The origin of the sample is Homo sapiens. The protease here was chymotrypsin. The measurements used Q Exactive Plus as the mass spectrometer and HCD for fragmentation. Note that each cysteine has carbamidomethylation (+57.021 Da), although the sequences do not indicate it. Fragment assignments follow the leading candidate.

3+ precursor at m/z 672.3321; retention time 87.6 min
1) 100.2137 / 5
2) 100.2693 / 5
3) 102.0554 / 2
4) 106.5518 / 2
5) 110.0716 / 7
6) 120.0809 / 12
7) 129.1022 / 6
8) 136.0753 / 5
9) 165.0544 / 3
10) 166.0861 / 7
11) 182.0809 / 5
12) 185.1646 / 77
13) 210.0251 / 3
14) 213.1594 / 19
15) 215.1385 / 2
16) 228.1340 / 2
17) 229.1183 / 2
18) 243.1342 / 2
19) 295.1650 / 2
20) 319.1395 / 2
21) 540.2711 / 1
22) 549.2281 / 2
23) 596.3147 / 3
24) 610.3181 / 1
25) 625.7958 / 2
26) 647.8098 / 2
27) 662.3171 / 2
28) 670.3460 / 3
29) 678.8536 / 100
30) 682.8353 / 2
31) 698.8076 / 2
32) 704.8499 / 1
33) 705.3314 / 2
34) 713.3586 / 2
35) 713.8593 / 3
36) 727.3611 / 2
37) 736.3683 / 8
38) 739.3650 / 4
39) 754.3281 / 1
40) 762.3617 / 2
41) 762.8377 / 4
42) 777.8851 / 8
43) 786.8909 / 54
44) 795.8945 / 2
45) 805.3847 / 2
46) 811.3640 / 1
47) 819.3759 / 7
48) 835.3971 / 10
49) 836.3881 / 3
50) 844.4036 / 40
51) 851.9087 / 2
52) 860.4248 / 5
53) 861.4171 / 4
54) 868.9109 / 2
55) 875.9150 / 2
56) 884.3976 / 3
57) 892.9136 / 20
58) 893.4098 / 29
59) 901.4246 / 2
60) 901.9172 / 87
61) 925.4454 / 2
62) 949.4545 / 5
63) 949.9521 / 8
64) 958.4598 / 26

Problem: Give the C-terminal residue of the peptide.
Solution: Phenylalanine (F).

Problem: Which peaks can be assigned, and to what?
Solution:
102.0554 → imm. E
110.0716 → imm. H
120.0809 → imm. F
166.0861 → y1+
185.1646 → a2+
213.1594 → b2+
215.1385 → internal LE-CO
229.1183 → internal LD
243.1342 → internal LE
610.3181 → y9++
670.3460 → y10-NH3++
678.8536 → y10++
727.3611 → y11-H2O++
736.3683 → y11++
777.8851 → y12-H2O++
786.8909 → y12++
835.3971 → y13-H2O++
844.4036 → y13++
868.9109 → b14++
892.9136 → y14-H2O++
893.4098 → y14-NH3++
901.9172 → y14++
925.4454 → b15++
949.4545 → y15-H2O++
949.9521 → y15-NH3++
958.4598 → y15++

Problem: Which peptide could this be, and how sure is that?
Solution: VLDDTN[+0.9840]HERERLEQLF
Chance of being right: 99%

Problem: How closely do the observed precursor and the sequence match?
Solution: By calculation the m/z is 672.3325, which means an error of -0.6 ppm.

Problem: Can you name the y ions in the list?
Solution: y1, y9, y10, y11, y12, y13, y14 and y15.

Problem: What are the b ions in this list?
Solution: b2, b14 and b15.